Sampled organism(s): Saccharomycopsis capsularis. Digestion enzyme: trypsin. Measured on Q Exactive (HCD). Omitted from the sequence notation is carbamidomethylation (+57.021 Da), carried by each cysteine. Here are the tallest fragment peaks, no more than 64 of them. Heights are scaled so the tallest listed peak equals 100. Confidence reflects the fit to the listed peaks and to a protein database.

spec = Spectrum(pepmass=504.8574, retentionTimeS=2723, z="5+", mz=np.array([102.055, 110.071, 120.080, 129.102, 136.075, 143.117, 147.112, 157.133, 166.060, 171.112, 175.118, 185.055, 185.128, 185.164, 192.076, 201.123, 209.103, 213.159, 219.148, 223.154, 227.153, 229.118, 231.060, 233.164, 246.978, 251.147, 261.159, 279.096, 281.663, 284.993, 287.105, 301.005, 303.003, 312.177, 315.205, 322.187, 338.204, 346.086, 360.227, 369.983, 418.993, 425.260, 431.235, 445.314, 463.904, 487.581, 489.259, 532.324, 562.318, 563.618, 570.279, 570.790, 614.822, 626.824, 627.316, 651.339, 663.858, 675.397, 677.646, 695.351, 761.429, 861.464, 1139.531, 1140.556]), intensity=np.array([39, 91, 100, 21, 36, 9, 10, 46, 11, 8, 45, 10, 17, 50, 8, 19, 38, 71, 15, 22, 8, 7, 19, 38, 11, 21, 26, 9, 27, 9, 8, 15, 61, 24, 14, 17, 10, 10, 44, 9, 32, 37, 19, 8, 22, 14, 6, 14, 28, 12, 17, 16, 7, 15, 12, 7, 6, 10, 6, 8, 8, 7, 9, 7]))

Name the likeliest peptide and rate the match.
VLFLEDDDIAHIYDGELHIHR
Posterior probability: 99%

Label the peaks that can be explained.
175.118 is y1; 312.177 is y2; 425.260 is y3; 562.318 is y4; 281.663 is y4^2+; 675.397 is y5; 338.204 is y5^2+; 861.464 is y7; 431.235 is y7^2+; 570.279 is y9^2+; 626.824 is y10^2+; 695.351 is y11^2+; 463.904 is y11^3+; 487.581 is y12^3+; 563.618 is y14^3+; 213.159 is b2; 360.227 is b3; 185.164 is a2; 157.133 is internal IA-CO; 185.128 is internal IA; 201.123 is internal DI-CO; 209.103 is internal AH; 223.154 is internal HI-CO; 229.118 is internal DI; 231.060 is internal DD; 233.164 is internal LF-CO; 251.147 is internal HI; 261.159 is internal LF; 279.096 is internal YD; 322.187 is internal IAH; 346.086 is internal DDD; 102.055 is imm. E; 110.071 is imm. H; 120.080 is imm. F; 136.075 is imm. Y

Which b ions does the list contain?
b2 and b3.

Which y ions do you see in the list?
y1, y2, y3, y4, y5, y7, y9, y10, y11, y12 and y14.

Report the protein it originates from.
glutamine--fructose-6-phosphate transaminase (isomerizing) (DASC09_026500, A0AAV5QLC1, Saccharomycopsis crataegensis), residues 289 to 309.